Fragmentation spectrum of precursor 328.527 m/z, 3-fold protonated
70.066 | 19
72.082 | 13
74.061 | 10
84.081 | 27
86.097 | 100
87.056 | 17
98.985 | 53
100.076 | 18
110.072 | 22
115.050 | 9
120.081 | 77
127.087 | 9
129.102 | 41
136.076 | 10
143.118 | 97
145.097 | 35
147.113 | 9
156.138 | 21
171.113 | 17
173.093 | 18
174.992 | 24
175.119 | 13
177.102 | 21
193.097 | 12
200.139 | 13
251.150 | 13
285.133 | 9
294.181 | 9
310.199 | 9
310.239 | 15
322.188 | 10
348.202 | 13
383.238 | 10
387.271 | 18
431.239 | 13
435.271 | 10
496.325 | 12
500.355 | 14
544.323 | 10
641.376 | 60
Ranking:
- GLATPLHFK | 99%
Mods: none | Chemical formula: C47H74N12O11 | Calculated mass: 982.5600 Da | Share of listed intensity explained: 64% | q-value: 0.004 | Precursor neutral mass: 982.559 Da
Interpreted peaks: 70.07 -> imm. P | 74.06 -> y1 2+ | 84.08 -> imm. K-NH3 | 86.10 -> imm. L/I | 110.07 -> imm. H | 120.08 -> imm. F | 129.10 -> y1-H2O | 143.12 -> a2 | 145.10 -> int(AT-CO) | 147.11 -> y1 | 171.11 -> b2 | 173.09 -> int(AT) | 251.15 -> int(LH) | 285.13 -> int(HF) | 294.18 -> y2 | 348.20 -> int(PLH) | 431.24 -> y3 | 544.32 -> y4 | 641.38 -> y5

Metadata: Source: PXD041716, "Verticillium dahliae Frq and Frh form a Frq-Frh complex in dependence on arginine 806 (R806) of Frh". Organism: Verticillium dahliae JR2. Experimental condition: strain: JR2; material: mycelium; medium: simulated xylem medium; time: 2 days; extract: GFP pull-down eluate. Protein cleavage by trypsin. Which instrument? Q Exactive HF. These are deconvoluted peaks, so an ion of higher charge, the precursor included, can appear at its 1+ m/z.